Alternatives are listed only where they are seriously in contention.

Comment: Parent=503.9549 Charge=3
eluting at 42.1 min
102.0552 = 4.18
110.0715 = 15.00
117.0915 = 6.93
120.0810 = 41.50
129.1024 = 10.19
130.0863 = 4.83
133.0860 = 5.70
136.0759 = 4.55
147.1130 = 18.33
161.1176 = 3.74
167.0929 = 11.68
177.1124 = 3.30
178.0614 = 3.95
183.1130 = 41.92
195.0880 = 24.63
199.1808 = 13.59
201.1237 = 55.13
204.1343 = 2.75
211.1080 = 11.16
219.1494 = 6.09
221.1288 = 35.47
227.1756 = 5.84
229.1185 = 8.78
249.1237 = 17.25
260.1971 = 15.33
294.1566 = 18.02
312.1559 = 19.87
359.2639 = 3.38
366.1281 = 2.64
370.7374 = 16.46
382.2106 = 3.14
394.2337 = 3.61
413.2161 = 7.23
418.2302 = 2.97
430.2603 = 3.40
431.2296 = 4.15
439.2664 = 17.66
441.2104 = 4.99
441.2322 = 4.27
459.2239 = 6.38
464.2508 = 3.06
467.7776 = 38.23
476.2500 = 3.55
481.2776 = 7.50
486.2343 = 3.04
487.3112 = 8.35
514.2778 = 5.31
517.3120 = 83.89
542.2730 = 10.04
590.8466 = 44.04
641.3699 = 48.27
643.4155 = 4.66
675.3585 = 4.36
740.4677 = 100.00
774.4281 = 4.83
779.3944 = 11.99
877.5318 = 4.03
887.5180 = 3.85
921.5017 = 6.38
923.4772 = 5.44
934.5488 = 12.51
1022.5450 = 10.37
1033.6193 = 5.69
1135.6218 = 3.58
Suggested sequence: EVTFVGHPGNLVIK
Confidence: near certain, 99%
Mods: none | Molecular formula: C70H112N18O19 | Matched intensity: 77% | Neutral mass: 1508.843 Da | Order not fixed by the main ion series: E1-V2, G9-L11
Matched peaks: 147.1130 = y1, 260.1971 = y2, 359.2639 = y3, 643.4155 = y6, 740.4677 = y7, 370.7374 = y7^2, 877.5318 = y8, 439.2664 = y8^2, 934.5488 = y9, 467.7776 = y9^2, 1033.6193 = y10, 517.3120 = y10^2, 590.8466 = y11^2, 394.2337 = y11^3, 641.3699 = y12^2, 229.1185 = b2, 129.1024 = y1-H2O, 130.0863 = y1-NH3, 211.1080 = b2-H2O, 312.1559 = b3-H2O, 459.2239 = b4-H2O, 102.0552 = a1, 201.1237 = a2, 167.0929 = int(GH-CO), 195.0880 = int(GH), 221.1288 = int(TF-CO), 249.1237 = int(TF), 294.1566 = int(VGH), 382.2106 = int(PGNL), 481.2776 = int(PGNLV), 110.0715 = imm H, 120.0810 = imm F

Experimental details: Taxon: Homo sapiens. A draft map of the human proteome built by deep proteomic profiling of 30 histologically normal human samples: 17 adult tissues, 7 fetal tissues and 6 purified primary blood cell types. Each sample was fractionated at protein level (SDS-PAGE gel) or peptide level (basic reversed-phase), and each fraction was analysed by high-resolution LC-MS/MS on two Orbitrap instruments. The sample: clinical group: histologically normal; time: adult; material: kidney; extract: basic reversed-phase peptide fractionation; method: basic reversed-phase fractionation, LTQ Orbitrap Velos; fraction: 15. Precursors were fragmented using HCD.